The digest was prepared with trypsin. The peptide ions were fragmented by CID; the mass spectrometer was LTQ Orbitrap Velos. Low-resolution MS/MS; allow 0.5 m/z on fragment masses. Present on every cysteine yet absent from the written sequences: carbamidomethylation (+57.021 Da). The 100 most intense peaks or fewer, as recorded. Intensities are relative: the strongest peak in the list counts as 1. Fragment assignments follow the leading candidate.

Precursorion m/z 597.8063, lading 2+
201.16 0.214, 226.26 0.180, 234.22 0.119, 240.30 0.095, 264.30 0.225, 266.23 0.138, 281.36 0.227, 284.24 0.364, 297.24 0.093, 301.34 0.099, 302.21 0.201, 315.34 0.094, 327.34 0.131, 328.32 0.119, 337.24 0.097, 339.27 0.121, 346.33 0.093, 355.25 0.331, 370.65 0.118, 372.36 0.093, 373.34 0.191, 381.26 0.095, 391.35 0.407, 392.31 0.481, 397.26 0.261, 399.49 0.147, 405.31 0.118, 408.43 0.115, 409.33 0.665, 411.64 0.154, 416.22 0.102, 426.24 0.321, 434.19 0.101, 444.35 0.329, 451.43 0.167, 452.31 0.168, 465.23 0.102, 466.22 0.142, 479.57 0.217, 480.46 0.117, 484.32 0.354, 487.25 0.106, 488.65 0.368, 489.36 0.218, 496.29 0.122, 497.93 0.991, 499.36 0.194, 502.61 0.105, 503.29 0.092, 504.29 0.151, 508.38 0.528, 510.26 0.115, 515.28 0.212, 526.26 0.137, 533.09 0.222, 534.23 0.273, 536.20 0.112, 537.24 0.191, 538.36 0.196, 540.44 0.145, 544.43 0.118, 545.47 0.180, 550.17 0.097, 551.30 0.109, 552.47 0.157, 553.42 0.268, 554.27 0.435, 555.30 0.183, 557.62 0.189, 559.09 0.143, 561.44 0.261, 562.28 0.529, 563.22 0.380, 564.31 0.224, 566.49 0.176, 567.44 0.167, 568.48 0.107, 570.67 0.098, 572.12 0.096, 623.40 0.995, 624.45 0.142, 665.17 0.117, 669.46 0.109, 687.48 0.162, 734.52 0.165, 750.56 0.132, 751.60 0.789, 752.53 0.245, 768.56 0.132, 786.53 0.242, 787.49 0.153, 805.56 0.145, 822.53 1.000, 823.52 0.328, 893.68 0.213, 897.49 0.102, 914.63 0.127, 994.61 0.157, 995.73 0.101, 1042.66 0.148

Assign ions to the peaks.
281.36,y2
409.33,y3
508.38,y4
623.40,y5
751.60,y6
822.53,y7
893.68,y8
994.61,y9
497.93,y9 2+
562.28,y10 2+
201.16,b2
302.21,b3
373.34,b4
444.35,b5
687.48,b7
786.53,b8
1042.66,b10
264.30,y2-NH3
391.35,y3-H2O
392.31,y3-NH3
734.52,y6-NH3
805.56,y7-NH3
284.24,b3-H2O
355.25,b4-H2O
897.49,b9-NH3
624.45,y5 isotope
752.53,y6 isotope
787.49,b8 isotope
823.52,y7 isotope
995.73,y9 isotope

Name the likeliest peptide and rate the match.
AETAAQDVQQK[Label:13C(6)]
Certainty: confident

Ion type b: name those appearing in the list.
b2, b3, b4, b5, b7, b8 and b10.

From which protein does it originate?
Protein ZEO1 (ZEO1, Q08245), residues 8 to 18.